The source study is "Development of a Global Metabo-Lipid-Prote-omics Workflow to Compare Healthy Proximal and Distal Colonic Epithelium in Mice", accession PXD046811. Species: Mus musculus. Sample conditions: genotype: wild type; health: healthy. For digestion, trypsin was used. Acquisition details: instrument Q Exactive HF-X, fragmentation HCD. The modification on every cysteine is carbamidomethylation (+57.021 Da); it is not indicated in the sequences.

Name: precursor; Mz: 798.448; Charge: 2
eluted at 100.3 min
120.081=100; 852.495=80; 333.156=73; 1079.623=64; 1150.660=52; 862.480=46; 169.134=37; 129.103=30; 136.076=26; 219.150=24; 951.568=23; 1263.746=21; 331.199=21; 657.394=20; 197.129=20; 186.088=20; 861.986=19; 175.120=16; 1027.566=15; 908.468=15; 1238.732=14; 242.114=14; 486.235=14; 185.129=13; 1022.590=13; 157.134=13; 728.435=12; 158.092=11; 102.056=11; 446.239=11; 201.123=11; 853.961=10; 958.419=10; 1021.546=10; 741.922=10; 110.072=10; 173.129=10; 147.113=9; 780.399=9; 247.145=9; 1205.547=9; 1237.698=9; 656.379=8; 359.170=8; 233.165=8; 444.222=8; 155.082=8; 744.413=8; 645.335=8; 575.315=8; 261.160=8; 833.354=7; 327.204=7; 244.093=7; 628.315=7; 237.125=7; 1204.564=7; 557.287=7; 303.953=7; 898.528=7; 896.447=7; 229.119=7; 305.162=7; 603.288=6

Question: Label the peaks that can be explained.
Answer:
120.081,immonium F
155.082,internal GP
157.134,internal LA-CO
158.092,a_2
169.134,internal VP-CO
175.120,y_1
185.129,internal LA
186.088,b_2
197.129,internal VP
233.165,internal FL-CO
261.160,internal FL
305.162,a_3
333.156,b_3
444.222,y_4
446.239,b_4
628.315,b_7-NH3
645.335,b_7
656.379,y_6
744.413,b_8
852.495,y_8
951.568,y_9
1022.590,y_10
1079.623,y_11
1150.660,y_12
1263.746,y_13

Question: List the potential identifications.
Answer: NAFLAGAVPVVLGPDR (99%)
Probable co-eluting peptide: FVPREEGPYEVEVTYDGVPVPGSPFPLEAVAPTKPSK (5+, m/z 797.81): y_1 147.113, b_2 247.145, y_3 331.199, y_6 657.394, y_7 728.435, b_10 1204.564